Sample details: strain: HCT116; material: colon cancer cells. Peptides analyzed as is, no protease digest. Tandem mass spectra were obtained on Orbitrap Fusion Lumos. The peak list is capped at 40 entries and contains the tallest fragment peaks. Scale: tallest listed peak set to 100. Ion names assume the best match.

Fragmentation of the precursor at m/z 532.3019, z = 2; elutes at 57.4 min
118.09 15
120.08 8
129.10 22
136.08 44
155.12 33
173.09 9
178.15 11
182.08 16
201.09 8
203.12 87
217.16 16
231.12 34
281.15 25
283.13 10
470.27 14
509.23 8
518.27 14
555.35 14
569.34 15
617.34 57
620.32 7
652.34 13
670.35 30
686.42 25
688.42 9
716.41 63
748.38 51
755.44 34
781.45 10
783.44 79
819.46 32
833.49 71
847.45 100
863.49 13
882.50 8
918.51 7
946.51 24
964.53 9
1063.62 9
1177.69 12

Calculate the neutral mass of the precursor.
Taking the proton mass 1.00728 off the m/z and then multiplying by 2 gives 1062.589 Da.

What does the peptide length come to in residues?
Peptide length = 10 residues.

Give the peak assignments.
118.09,y1 +V
217.16,y2 +V
686.42,y7
833.49,y8 +F
964.53,y9 +M
231.12,b2 +VM
620.32,b6
748.38,b7 +Q
847.45,b8 +V
555.35,y5-NH3
203.12,a2
819.46,a8
120.08,imm(F)

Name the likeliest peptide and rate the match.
{"VMFGGKQVVV": "firm, 99%"}

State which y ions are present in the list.
y1, y2, y7, y8 and y9.

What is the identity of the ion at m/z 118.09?
At m/z 118.09: y1, corresponding to the last residue (V), charge 1+.

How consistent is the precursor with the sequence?
The deviation from the calculated m/z of 532.3021 is -0.3 ppm.

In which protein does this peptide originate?
S-adenosylhomocysteine hydrolase-like protein 1 (AHCYL1, O43865), residues 307 to 316.